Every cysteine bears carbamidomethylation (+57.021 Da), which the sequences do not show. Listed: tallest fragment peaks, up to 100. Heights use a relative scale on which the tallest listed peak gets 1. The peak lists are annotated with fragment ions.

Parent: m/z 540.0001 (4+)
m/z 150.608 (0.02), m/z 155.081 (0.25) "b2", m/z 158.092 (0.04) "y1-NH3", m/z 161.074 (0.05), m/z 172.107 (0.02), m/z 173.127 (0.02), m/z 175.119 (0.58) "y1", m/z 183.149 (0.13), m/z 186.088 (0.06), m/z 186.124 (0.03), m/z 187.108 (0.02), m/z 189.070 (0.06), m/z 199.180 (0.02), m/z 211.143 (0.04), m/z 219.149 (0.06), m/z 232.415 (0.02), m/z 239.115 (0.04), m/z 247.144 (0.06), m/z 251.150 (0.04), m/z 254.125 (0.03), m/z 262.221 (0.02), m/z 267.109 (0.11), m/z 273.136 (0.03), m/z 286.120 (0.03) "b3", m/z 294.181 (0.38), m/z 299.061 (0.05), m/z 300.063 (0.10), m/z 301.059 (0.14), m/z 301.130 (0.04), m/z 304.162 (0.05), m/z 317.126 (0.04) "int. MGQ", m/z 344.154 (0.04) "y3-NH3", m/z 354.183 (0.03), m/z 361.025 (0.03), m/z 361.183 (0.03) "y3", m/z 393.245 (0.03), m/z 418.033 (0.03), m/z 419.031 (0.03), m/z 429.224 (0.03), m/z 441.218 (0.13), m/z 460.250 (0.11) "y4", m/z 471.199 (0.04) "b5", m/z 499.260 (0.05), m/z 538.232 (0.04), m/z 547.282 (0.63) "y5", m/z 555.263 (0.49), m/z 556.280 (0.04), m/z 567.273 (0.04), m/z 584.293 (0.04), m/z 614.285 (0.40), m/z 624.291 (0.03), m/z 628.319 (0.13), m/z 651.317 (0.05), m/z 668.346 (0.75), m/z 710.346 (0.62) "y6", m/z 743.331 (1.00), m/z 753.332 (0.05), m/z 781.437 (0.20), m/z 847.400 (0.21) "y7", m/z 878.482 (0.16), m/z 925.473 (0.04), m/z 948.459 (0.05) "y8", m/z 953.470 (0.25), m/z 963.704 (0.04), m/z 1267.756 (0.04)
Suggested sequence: PGMGQLHEGSNTTHYSVADR (99%)
Mass error: +0.4 ppm
Share of listed intensity explained: 31%
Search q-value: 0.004

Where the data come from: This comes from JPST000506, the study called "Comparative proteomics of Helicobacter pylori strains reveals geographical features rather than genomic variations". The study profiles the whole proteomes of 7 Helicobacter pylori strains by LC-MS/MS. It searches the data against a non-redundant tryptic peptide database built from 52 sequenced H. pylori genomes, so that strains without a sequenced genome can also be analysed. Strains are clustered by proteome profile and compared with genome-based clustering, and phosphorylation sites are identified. Sample conditions: organism: Helicobacter pylori. Digested with trypsin.